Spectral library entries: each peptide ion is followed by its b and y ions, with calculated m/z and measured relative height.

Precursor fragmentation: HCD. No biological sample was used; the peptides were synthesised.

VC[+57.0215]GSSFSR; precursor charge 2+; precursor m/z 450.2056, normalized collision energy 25
- (175.119,2) <y1>
- (260.106,29) <b2>
- (262.151,2) <y2>
- (317.128,2) <b3>
- (400.671,47) <y7²⁺>
- (409.219,2) <y3>
- (496.251,6) <y4>
- (583.283,8) <y5>
- (640.305,100) <y6>
- (800.336,32) <y7>

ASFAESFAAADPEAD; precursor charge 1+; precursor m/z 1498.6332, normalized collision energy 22
- (431.177,11) <y4>
- (506.225,5) <b5>
- (546.204,3) <y5>
- (593.257,6) <b6>
- (688.278,14) <y7>
- (740.325,10) <b7>
- (759.316,19) <y8>
- (811.362,26) <b8>
- (882.399,45) <b9>
- (906.384,8) <y9>
- (953.436,43) <b10>
- (993.416,6) <y10>
- (1068.463,100) <b11>
- (1122.459,3) <y11>
- (1193.496,3) <y12>
- (1294.559,7) <b13>
- (1365.596,14) <b14>

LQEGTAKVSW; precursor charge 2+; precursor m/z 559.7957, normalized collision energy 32
- (205.097,61) <y1>
- (242.150,97) <b2>
- (292.129,55) <y2>
- (371.193,16) <b3>
- (503.254,11) <y9²⁺>
- (519.293,27) <y4>
- (590.330,27) <y5>
- (691.377,11) <y6>
- (748.399,45) <y7>
- (827.462,13) <b8>
- (877.441,100) <y8>
- (1005.500,8) <y9>

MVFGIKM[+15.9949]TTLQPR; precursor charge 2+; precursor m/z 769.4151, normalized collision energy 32
- (175.119,24) <y1>
- (231.116,58) <b2>
- (272.172,58) <y2>
- (378.185,11) <b3>
- (400.230,22) <y3>
- (435.206,79) <b4>
- (495.774,33) <y8²⁺>
- (513.314,16) <y4>
- (548.290,27) <b5>
- (552.316,8) <y9²⁺>
- (580.826,36) <y10²⁺>
- (614.362,27) <y5>
- (654.361,100) <y11²⁺>
- (703.895,18) <y12²⁺>
- (715.410,62) <y6>
- (862.445,71) <y7>
- (990.540,61) <y8>
- (1103.624,7) <y9>
- (1160.646,26) <y10>
- (1266.658,6) <b11>
- (1307.714,28) <y11>

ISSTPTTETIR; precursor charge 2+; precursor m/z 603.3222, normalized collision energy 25
- (175.119,2) <y1>
- (201.123,26) <b2>
- (288.155,2) <b3>
- (389.203,9) <b4>
- (389.251,2) <y3>
- (409.224,33) <y7²⁺>
- (459.748,7) <y8²⁺>
- (503.264,2) <y9²⁺>
- (518.293,2) <y4>
- (546.780,4) <y10²⁺>
- (619.341,3) <y5>
- (720.389,4) <y6>
- (817.441,100) <y7>
- (918.489,10) <y8>
- (1005.521,34) <y9>
- (1092.553,20) <y10>

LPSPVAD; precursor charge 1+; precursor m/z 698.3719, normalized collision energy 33
- (205.082,5) <y2>
- (211.144,22) <b2>
- (298.176,20) <b3>
- (304.150,5) <y3>
- (395.229,11) <b4>
- (401.203,100) <y4>
- (488.235,17) <y5>
- (494.297,18) <b5>
- (565.334,14) <b6>
- (585.288,28) <y6>

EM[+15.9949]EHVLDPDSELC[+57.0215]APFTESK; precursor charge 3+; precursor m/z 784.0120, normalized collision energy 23
- (147.113,6) <y1>
- (234.145,6) <y2>
- (470.216,16) <y8²⁺>
- (526.758,18) <y9²⁺>
- (541.727,6) <b9²⁺>
- (585.243,18) <b10²⁺>
- (649.764,60) <b11²⁺>
- (706.306,34) <b12²⁺>
- (708.356,75) <y6>
- (740.835,18) <y13²⁺>
- (755.339,17) <b6>
- (779.393,60) <y7>
- (786.321,17) <b13²⁺>
- (821.840,27) <b14²⁺>
- (870.366,28) <b7>
- (939.424,100) <y8>
- (1052.508,20) <y9>
- (1082.446,7) <b9>
- (1102.462,5) <b19²⁺>
- (1298.521,22) <b11>

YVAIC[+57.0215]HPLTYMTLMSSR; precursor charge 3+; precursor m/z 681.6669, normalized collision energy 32
- (175.119,7) <y1>
- (262.151,4) <y2>
- (263.139,54) <b2>
- (334.176,14) <b3>
- (349.183,16) <y3>
- (480.223,36) <y4>
- (593.308,23) <y5>
- (650.325,7) <y11²⁺>
- (694.355,39) <y6>
- (718.855,12) <y12²⁺>
- (744.350,5) <b6>
- (798.870,12) <y13²⁺>
- (825.396,20) <y7>
- (855.412,5) <y14²⁺>
- (890.931,54) <y15²⁺>
- (891.425,62) <b15²⁺>
- (940.465,7) <y16²⁺>
- (988.459,14) <y8>
- (1055.534,4) <b9>
- (1089.507,18) <y9>
- (1202.591,9) <y10>
- (1218.598,4) <b10>
- (1299.644,100) <y11>
- (1436.703,7) <y12>
- (1596.733,2) <y13>

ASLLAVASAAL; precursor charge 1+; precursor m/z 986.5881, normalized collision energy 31
- (272.160,83) <b3>
- (385.245,25) <b4>
- (456.282,100) <b5>
- (555.350,65) <b6>
- (626.387,45) <b7>
- (713.419,14) <b8>
- (784.456,16) <b9>